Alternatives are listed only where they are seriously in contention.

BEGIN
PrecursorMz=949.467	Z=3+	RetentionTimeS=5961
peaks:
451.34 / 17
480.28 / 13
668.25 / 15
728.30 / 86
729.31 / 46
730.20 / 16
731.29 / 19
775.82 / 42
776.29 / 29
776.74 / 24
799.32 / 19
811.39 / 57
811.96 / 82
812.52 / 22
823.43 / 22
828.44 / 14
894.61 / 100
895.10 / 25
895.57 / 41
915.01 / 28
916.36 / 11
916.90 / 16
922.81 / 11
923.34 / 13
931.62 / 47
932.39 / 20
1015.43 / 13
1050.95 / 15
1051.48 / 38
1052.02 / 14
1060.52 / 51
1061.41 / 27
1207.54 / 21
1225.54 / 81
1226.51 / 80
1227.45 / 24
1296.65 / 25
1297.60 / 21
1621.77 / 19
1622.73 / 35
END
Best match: [TMTpro]-LEIYAPSGAESGAAPIESAPTC[Carbamidomethyl]GFF
Assignment confidence: probable
Elemental formula: C122[13C]7H193N27[15N]2O41S | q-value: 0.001 | Protein's organism: Streptomyces formicae | Residues the ladder does not order: L1-Y4, P6-A13, P15-I16, E17-S18, P20-F25
Assignments: 728.30: y6 | 799.32: y7 | 1015.43: y9 | 1225.54: y11 | 1296.65: y12 | 823.43: b4 | 894.61: b5 | 775.82: b13^2 | 1621.77: b14 | 811.39: b14^2 | 916.90: b16^2 | 1207.54: y11-18 | 731.29: b12-18^2 | 1050.95: b19-18^2 | 1060.52: b19^2 or b7-18 | 729.31: y6 iso1 | 1297.60: y12 iso1

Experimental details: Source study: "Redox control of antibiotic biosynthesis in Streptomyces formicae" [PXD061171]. This sample is of Streptomyces formicae origin. Conditions of this sample: material: whole-cell biomass; medium: SFM agar; time: 5 days growth. enzyme=trypsin. Spectra were acquired by CID fragmentation; the instrument was Orbitrap Eclipse. Fragment m/z values are accurate only to about 0.5.